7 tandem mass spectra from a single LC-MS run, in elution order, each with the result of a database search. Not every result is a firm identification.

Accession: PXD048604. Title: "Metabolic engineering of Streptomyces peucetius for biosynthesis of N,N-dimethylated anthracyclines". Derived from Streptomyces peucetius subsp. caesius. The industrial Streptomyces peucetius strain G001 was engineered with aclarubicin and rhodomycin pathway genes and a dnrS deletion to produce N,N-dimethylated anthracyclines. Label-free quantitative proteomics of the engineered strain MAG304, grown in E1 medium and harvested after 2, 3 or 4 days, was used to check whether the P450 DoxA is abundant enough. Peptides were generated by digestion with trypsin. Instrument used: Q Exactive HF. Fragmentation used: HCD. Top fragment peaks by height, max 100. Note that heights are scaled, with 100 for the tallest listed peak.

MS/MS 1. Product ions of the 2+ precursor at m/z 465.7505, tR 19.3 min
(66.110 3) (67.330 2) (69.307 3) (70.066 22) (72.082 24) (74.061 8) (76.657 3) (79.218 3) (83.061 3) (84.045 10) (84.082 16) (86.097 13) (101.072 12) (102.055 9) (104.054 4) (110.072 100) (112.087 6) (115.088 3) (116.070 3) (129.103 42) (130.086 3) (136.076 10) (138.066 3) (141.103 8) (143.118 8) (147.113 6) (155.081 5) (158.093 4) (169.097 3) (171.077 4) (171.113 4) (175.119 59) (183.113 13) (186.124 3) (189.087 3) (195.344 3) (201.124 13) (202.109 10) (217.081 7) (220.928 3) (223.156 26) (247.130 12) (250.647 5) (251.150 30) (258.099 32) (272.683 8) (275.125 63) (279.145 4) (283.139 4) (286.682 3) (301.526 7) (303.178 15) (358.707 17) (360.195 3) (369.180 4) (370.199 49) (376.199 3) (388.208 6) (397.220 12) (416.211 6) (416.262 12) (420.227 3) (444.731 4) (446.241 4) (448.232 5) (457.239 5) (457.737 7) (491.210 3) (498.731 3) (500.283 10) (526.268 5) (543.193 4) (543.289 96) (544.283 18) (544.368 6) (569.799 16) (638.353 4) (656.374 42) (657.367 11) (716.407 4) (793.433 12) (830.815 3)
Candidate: HHLPGVDR (85%); HHLPDGVR (10%)
More than one peptide fits the precursor and some of the fragments.
Precursor error: +3.5 ppm
Order taken from the database: G5-D7
Peak labels under the best match:
175.119: y1+ +R
446.241: y4+ +GVD
543.289: y5+ +P
656.374: y6+ +L
793.433: y7+ +H
397.220: y7++
275.125: b2+ +HH
388.208: b3+ +L
158.093: y1-NH3+
526.268: y5-NH3+
370.199: b3-H2O+
247.130: a2+
457.239: precursor-NH3++
155.081: int. PG
223.156: int. HL-CO
251.150: int. HL
369.180: int. PGVD
70.066: imm(P)
72.082: imm(V)
86.097: imm(L/I)
110.072: imm(H)
112.087: imm(R-NH3)

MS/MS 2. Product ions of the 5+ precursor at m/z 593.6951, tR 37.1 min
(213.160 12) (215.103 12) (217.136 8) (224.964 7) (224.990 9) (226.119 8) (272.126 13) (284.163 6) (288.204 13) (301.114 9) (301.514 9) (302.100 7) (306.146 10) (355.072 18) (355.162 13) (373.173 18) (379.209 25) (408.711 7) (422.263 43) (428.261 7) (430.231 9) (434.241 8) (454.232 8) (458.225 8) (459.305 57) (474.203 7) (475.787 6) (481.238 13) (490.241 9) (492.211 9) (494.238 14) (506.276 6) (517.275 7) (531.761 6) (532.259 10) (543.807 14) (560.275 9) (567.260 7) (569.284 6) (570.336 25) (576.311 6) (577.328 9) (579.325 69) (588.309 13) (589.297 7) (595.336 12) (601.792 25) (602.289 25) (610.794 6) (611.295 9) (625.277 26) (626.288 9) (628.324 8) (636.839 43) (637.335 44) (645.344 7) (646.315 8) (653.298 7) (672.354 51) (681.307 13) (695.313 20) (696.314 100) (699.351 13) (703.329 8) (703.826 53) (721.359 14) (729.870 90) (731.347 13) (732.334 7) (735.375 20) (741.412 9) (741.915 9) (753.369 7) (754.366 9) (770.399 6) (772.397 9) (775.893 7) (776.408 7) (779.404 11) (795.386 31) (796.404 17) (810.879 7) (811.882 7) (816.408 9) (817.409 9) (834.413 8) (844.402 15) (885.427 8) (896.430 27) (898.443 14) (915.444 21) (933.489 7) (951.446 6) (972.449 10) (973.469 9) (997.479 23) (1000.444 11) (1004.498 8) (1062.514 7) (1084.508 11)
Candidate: NGEGVHHIAFGTADVDADAQDIRDKGVR selected as M+1 (99%)
Order taken from the database: N1-E3, G4-I8, Q20-D21, I22-D24, K25-R28
Peak labels:
459.305: y4+
422.263: y7++ +IRD
543.807: y9++ +QD
579.325: y10++ +A
636.839: y11++ +D
672.354: y12++ +A
729.870: y13++ +D
779.404: y14++ +V
301.114: b3+ +NGE
844.402: b8+
915.444: b9+ +A
458.225: b9++
1062.514: b10+ +F
531.761: b10++
560.275: b11++ +G
610.794: b12++ +T
646.315: b13++ +A
703.826: b14++ +D
753.369: b15++ +V
810.879: b16++ +D
628.324: y11-NH3++
721.359: y13-NH3++
770.399: y14-H2O++
601.792: b12-H2O++
695.313: b14-NH3++
816.408: a8+
215.103: int. DV
302.100: int. DAD
306.146: int. FGT
532.259: b10++ isotope
602.289: b12-H2O++ isotope
611.295: b12++ isotope
637.335: y11++ isotope
817.409: a8+ isotope

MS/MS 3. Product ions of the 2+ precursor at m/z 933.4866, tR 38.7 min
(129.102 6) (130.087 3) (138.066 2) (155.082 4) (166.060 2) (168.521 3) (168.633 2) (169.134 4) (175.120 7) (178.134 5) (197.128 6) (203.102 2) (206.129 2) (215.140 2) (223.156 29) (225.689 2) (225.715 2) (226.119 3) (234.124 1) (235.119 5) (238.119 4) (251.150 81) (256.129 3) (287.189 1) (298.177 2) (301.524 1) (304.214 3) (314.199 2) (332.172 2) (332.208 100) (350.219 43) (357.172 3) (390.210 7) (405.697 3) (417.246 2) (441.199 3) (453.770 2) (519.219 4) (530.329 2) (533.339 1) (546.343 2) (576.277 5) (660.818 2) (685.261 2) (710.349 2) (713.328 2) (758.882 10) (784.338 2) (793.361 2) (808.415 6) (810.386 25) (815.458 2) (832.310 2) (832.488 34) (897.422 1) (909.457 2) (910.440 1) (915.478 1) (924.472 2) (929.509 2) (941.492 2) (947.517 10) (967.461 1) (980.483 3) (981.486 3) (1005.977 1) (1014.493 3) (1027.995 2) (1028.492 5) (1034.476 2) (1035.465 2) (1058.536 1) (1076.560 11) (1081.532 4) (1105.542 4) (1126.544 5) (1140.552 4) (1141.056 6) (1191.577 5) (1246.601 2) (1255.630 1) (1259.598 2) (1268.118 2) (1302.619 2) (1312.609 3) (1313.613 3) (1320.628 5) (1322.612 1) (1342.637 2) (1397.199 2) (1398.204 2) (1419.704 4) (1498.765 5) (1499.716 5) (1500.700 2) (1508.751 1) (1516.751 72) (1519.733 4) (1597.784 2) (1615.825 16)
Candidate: HLVPVEDEN(+0.98)SSKLLER (99%)
Precursor error: +3.0 ppm
Order taken from the database: H1-L2, S10-K12, L14-E15
Peak labels:
175.120: y1+ +R
417.246: y3+ +LE
530.329: y4+ +L
832.488: y7+ +SSK
947.517: y8+ +N(+0.98)
1076.560: y9+ +E
1191.577: y10+ +D
1320.628: y11+ +E
660.818: y11++
1419.704: y12+ +V
710.349: y12++
1516.751: y13+ +P
758.882: y13++
1615.825: y14+ +V
808.415: y14++
251.150: b2+ +HL
350.219: b3+ +V
546.343: b5+ +PV
1034.476: b9+
815.458: y7-NH3+
929.509: y8-H2O+
1058.536: y9-H2O+
1302.619: y11-H2O+
1499.716: y13-NH3+
332.208: b3-H2O+
223.156: a2+
924.472: precursor-H2O++
169.134: int. VP-CO
197.128: int. VP
441.199: int. PVED

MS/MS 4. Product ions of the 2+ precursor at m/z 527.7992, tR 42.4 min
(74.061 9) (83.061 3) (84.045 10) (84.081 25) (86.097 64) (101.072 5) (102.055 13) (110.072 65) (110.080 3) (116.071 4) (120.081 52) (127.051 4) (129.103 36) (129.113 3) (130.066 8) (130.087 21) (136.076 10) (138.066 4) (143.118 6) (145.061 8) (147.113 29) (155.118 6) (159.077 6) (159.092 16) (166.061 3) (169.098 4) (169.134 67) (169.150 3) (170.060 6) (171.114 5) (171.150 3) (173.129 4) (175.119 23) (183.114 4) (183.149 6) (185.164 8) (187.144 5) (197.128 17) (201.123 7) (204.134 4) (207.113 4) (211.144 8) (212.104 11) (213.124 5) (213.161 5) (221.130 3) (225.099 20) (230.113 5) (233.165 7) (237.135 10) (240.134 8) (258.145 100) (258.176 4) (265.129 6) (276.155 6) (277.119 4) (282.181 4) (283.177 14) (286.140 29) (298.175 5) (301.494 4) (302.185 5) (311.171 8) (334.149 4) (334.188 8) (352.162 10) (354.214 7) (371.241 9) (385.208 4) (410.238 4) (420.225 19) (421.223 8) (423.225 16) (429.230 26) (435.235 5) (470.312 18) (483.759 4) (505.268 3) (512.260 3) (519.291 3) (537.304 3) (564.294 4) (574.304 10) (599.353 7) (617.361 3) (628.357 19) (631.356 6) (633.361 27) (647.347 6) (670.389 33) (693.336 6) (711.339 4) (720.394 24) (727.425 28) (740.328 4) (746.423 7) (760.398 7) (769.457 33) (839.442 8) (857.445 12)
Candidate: (+57.02)-DLVAEVPVR (55%); D(+57.02)LVAEVPVR (15%); anything else (30%)
The peaks do not settle the modification site.
Peak labels under the best match:
175.119: y1+ +R
371.241: y3+ +PV
470.312: y4+ +V
599.353: y5+ +E
670.389: y6+ +A
769.457: y7+ +V
286.140: b2+ +(+57.02)-DL
385.208: b3+ +V
354.214: y3-NH3+
145.061: a1+
258.145: a2+
84.045: imm(E-H2O)
86.097: imm(L/I)
102.055: imm(E)
129.113: imm(R)

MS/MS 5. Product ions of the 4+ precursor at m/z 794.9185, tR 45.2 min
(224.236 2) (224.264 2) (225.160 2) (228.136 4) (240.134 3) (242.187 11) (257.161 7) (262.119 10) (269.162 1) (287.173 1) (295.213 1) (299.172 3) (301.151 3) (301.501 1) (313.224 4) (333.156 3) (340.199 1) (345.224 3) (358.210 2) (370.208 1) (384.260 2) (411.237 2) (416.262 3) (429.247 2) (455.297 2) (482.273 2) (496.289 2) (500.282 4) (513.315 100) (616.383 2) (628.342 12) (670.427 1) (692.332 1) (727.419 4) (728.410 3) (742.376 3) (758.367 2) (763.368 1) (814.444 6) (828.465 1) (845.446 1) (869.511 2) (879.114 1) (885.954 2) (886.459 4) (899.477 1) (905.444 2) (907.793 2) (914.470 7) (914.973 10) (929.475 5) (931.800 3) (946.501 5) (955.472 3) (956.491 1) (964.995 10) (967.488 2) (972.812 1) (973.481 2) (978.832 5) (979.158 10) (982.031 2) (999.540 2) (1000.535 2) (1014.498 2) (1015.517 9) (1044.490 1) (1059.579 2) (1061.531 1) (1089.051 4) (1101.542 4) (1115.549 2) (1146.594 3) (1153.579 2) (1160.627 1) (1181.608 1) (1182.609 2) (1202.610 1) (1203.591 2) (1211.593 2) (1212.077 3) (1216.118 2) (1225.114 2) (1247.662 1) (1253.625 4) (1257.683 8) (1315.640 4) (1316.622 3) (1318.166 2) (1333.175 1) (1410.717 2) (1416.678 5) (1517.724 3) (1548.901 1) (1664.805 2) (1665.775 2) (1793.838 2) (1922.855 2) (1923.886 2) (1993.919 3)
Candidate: LKAAASKAEEFTTGGFRPVIGDDSVDPAAVR selected as M+1 (99%)
Order taken from the database: L1-K2, S6-K7, A8-E9, G15-R17, P18-G21, A29-R31
Peak labels:
345.224: y3+ +AVR
416.262: y4+ +A
513.315: y5+ +P
257.161: y5++
628.342: y6+ +D
727.419: y7+ +V
814.444: y8+ +S
929.475: y9+ +D
1044.490: y10+ +D
1410.717: y14+
885.954: y17++ +GFR
914.470: y18++ +G
964.995: y19++ +T
1015.517: y20++ +T
1089.051: y21++ +F
1153.579: y22++ +E
1253.625: y24++ +AE
907.793: y26+++ +SK
978.832: y29+++ +AAA
242.187: b2+ +LK
313.224: b3+ +A
384.260: b4+ +A
455.297: b5+ +A
670.427: b7+ +SK
999.540: b10+ +AEE
500.282: b10++
1247.662: b12+ +FT
1181.608: b23++
1225.114: b24++ +S
496.289: y5-NH3+
956.491: y19-NH3++
225.160: b2-NH3+
295.213: b3-H2O+
1216.118: b24-H2O++
240.134: int. PAA
262.119: int. GGF
269.162: int. ASK-H2O
287.173: int. ASK
301.151: int. AAAS
358.210: int. AASK
886.459: y17++ isotope
914.973: y18++ isotope
979.158: y29+++ isotope
1000.535: b10+ isotope

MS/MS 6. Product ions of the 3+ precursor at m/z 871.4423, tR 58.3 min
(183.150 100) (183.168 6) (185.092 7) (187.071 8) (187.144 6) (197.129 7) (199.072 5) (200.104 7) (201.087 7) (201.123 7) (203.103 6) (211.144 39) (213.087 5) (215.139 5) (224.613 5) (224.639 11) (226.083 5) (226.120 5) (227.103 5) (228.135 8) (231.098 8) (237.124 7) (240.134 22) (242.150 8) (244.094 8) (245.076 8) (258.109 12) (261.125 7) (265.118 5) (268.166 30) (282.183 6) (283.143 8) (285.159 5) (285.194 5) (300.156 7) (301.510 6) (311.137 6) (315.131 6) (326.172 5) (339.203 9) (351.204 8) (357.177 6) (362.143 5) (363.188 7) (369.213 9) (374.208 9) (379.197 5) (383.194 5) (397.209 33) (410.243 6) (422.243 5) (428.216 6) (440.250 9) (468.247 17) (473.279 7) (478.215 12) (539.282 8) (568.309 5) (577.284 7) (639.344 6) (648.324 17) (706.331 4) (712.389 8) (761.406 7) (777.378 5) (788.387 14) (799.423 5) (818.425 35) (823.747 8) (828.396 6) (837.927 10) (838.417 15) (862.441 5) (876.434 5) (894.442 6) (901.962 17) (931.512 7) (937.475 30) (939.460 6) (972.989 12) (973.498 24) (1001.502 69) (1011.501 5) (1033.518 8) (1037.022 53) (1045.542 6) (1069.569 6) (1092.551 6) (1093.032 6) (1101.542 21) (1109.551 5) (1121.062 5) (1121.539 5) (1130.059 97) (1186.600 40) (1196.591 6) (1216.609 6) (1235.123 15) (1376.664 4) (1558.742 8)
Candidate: AAPLGEAGAAQVGSAFYSFSPAMVRR selected as M+1 (90%)
Order taken from the database: G13-R26
Peak labels:
788.387: y14++
837.927: y15++ +V
901.962: y16++ +Q
972.989: y18++ +AA
1001.502: y19++ +G
1037.022: y20++ +A
1101.542: y21++ +E
1130.059: y22++ +G
1186.600: y23++ +L
1235.123: y24++ +P
823.747: y24+++
240.134: b3+ +AAP
410.243: b5+ +LG
539.282: b6+ +E
937.475: b11+
712.389: y6-NH3+
799.423: y7-NH3+
1033.518: y9-NH3+
1196.591: y10-NH3+
1558.742: y14-NH3+
1092.551: y21-H2O++
1093.032: y21-NH3++
1121.062: y22-H2O++
1121.539: y22-NH3++
200.104: int. AGA
258.109: int. GEA
268.166: int. PLG
282.183: int. APL
300.156: int. LGE
315.131: int. GEAG
339.203: int. APLG
397.209: int. PLGE
468.247: int. PLGEA
973.498: y18++ isotope

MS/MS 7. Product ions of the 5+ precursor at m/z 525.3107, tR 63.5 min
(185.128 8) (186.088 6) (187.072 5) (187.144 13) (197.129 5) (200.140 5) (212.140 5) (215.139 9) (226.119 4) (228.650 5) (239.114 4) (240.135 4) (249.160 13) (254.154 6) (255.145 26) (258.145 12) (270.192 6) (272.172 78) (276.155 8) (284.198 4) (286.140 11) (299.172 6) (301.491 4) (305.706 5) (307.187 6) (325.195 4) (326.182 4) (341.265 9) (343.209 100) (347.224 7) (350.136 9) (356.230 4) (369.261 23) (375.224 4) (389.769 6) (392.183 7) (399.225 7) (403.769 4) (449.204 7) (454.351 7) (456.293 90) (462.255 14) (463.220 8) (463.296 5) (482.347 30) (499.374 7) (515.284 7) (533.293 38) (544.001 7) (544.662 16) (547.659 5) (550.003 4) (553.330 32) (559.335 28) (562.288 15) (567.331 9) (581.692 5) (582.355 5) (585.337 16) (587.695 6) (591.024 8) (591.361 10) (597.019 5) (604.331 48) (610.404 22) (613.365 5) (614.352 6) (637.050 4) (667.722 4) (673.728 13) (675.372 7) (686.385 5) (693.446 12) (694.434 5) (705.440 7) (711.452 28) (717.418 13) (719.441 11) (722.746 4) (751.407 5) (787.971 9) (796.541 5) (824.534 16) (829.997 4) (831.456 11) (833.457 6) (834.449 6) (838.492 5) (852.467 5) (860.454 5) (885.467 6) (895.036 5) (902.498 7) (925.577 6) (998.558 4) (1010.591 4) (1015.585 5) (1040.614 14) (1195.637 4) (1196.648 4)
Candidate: RLVLQTITDKGIVHTLFTEIAPR selected as M+1 (99%)
Order taken from the database: R1-L2, K10-G11, I12-V13, P22-R23
Peak labels:
272.172: y2+ +PR
343.209: y3+ +A
456.293: y4+ +I
228.650: y4++
585.337: y5+ +E
686.385: y6+ +T
833.457: y7+ +F
270.192: b2+ +RL
369.261: b3+ +V
482.347: b4+ +L
610.404: b5+ +Q
305.706: b5++
711.452: b6+ +T
356.230: b6++
824.534: b7+ +I
925.577: b8+ +T
463.296: b8++
1040.614: b9+ +D
613.365: b11++ +KG
719.441: b13++ +IV
787.971: b14++ +H
838.492: b15++ +T
559.335: b15+++
895.036: b16++ +L
597.019: b16+++
722.746: b19+++ +FTE
255.145: y2-NH3+
326.182: y3-NH3+
567.331: y5-H2O+
515.284: y9-H2O++
693.446: b6-H2O+
694.434: b6-NH3+
347.224: b6-H2O++
403.769: b7-H2O++
1010.591: b18-NH3++
341.265: a3+
454.351: a4+
796.541: a7+
185.128: int. IA
187.144: int. TI-CO
197.129: int. TI-H2O
215.139: int. TI
239.114: int. HT